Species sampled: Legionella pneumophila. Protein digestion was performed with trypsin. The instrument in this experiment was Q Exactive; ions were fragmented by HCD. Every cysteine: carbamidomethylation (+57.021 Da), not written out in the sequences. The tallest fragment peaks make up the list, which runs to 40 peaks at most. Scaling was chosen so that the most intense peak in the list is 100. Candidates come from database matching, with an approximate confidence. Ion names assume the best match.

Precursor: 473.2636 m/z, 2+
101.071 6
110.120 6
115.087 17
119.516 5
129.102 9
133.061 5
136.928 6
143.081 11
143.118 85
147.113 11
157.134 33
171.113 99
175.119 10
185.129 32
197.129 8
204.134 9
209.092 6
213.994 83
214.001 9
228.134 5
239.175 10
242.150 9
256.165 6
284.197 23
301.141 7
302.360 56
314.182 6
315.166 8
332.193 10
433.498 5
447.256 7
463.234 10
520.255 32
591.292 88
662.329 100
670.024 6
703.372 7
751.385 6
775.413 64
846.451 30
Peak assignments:
| m/z | ion |
|---|---|
| 147.11 | y1 |
| 204.13 | y2 |
| 332.19 | y3 |
| 463.23 | y4 |
| 520.26 | y5 |
| 591.29 | y6 |
| 662.33 | y7 |
| 775.41 | y8 |
| 846.45 | y9 |
| 171.11 | b2 |
| 284.20 | b3 |
| 129.10 | y1-H2O |
| 314.18 | y3-H2O |
| 315.17 | y3-NH3 |
| 143.12 | a2 |
| 115.09 | int(AA-CO) |
| 143.08 | int(AA) |
| 157.13 | int(AL-CO) |
| 185.13 | int(AL) |
| 256.17 | int(ALA) |
| 101.07 | immonium Q |
Candidates, best first:
  VALAAGMQGK, 99%
Modifications: none | Formula: C40H72N12O12S | Theoretical neutral mass: 944.5113 Da | Matched intensity: 73% | Backbone bonds with an ion: 9 of 9 | Observed mass: 944.513 Da | Order taken from the database: none